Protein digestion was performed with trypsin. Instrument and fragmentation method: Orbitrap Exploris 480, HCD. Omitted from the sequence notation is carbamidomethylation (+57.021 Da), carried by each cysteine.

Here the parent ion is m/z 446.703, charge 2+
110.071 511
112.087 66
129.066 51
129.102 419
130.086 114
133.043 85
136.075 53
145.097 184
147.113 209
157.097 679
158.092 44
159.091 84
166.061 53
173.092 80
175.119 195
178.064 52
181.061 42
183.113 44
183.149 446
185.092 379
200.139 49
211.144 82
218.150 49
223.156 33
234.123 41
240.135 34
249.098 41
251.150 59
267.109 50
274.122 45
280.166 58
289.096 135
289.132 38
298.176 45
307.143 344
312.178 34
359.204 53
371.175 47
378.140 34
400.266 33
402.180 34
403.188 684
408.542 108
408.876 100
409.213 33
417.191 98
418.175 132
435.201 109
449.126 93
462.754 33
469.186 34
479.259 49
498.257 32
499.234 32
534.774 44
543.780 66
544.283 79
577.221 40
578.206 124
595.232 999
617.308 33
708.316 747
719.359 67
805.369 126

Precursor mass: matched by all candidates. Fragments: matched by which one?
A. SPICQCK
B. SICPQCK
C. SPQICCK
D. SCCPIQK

Which one? A, SPICQCK.

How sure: 0.99
Peak labels: 147.11: y1; 307.14: y2; 435.20: y3; 595.23: y4; 708.32: y5; 805.37: y6; 403.19: y6(2+); 185.09: b2; 298.18: b3; 129.10: y1-H2O; 130.09: y1-NH3; 289.13: y2-H2O; 417.19: y3-H2O; 418.18: y3-NH3; 577.22: y4-H2O; 578.21: y4-NH3; 280.17: b3-H2O; 157.10: a2; 183.15: int. PI-CO; 211.14: int. PI; 274.12: int. IC; 289.10: int. CQ; 371.18: int. PIC; 402.18: int. ICQ; 449.13: int. CQC; 499.23: int. PICQ; 133.04: imm(C(cam))